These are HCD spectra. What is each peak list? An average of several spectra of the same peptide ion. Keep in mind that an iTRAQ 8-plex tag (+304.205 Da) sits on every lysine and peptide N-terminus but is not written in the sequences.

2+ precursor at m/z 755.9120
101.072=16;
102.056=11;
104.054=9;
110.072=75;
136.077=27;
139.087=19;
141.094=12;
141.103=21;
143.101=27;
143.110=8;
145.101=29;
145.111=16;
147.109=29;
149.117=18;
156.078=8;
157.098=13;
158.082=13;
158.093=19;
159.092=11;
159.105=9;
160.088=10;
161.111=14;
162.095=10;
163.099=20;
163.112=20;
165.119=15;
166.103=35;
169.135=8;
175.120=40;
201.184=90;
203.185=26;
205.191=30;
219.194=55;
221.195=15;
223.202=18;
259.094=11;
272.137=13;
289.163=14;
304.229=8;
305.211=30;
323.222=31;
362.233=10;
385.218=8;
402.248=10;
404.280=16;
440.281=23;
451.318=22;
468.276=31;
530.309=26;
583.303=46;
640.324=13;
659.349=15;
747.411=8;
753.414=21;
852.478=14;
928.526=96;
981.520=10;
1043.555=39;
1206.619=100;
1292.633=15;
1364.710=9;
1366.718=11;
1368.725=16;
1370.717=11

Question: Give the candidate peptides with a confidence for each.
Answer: YDGLVEQLGGR, probability 99%

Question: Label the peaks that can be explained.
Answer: [(928.526, "y9"), (583.303, "b2"), (175.120, "y1"), (1043.555, "y10"), (468.276, "b1"), (305.211, "whole tag"), (136.077, "immonium Y"), (530.309, "y5"), (440.281, "a1"), (753.414, "b4"), (158.093, "y1-NH3"), (101.072, "immonium Q"), (659.349, "y6"), (289.163, "y3"), (852.478, "b5"), (272.137, "y3-NH3"), (640.324, "b3"), (102.056, "immonium E"), (402.248, "y4"), (981.520, "b6"), (385.218, "y4-NH3"), (747.411, "p-NH3^2+")]